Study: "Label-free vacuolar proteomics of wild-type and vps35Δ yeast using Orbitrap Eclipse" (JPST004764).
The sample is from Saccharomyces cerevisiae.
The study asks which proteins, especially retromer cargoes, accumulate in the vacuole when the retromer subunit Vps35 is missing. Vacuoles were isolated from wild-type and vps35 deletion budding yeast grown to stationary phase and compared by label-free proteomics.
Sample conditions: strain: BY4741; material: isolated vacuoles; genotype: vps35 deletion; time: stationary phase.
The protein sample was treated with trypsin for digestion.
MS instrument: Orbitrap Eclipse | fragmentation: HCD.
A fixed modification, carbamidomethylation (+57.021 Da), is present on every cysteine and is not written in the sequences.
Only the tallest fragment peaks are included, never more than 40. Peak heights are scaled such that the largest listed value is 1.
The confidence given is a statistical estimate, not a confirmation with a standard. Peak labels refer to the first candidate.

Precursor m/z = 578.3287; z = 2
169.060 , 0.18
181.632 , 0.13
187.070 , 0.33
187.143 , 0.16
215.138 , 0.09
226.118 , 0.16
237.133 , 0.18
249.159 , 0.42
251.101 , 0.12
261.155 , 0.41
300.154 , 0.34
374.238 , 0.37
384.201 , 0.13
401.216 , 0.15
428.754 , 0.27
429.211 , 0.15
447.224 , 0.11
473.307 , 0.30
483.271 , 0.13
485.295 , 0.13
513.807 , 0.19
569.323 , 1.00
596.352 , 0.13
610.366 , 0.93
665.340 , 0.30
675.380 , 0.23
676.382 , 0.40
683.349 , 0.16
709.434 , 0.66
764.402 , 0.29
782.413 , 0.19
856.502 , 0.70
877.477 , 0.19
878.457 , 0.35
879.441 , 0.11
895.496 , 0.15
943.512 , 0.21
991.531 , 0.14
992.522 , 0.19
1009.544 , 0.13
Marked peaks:
b2-18	169.060
b2	187.070
int(VH)	237.133
y2	261.155
b3	300.154
y3	374.238
int(FVH)	384.201
y7^2	428.754
b4-18	429.211
b4	447.224
y4	473.307
int(FVHV)	483.271
y8^2	485.295
y9^2	513.807
precursor-18^2	569.323
y5	610.366
b6-18	665.340
b6	683.349
y6	709.434
b7-18	764.402
b7	782.413
y7	856.502
b8	895.496
b9-18	991.531
b9-17	992.522
b9	1009.544
Assignment: EGLFVHVLNK (confident, 99%)
Calculated monoisotopic mass: 1154.6448 Da; Mass error: -1.7 ppm; Explained intensity: 74%; Cleavages seen: 9 of 9; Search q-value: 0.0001; Protein match: Vacuolar membrane-associated protein IML1 (IML1, P47170); Organism: Saccharomyces cerevisiae; Stretches of unproven order: none